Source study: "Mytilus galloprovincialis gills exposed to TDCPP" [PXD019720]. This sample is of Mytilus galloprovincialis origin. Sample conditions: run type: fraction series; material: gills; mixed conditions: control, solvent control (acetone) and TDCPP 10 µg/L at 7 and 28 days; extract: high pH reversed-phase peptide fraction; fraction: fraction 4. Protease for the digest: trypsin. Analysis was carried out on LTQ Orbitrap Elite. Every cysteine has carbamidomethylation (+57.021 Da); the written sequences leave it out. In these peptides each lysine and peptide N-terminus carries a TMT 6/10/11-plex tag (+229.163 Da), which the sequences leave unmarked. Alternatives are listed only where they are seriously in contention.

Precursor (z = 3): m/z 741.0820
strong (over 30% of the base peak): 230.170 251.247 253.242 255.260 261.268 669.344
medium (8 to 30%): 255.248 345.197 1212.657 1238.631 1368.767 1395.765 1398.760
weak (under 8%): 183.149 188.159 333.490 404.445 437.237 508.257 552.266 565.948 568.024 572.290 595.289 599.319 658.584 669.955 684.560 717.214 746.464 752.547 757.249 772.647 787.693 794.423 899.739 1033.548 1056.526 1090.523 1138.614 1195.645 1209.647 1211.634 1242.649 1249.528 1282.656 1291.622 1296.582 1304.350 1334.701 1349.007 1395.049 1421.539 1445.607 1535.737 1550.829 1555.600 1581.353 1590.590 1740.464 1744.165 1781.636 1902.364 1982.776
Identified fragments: 230.170 -> whole tag | 345.197 -> b1+ | 508.257 -> b2+ | 572.290 -> y5+ | 595.289 -> b3+ | 669.344 -> y6+ | 1138.614 -> b6+ | 1195.645 -> b7+ | 1212.657 -> y9+
Best match: DYSKGEGKPPIEDV [0.90]
Mods: only the fixed ones
Chemical formula: C91[13C]12H164N19[15N]3O31
Precursor mass error: -0.2 ppm
Explained intensity: 20%
Bond coverage: 8 of 13
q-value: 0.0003
From protein: Uncharacterized protein (MGAL_10B034270, A0A8B6H837)
Location: 96-109
Order taken from the database: K4-G5, P10-V14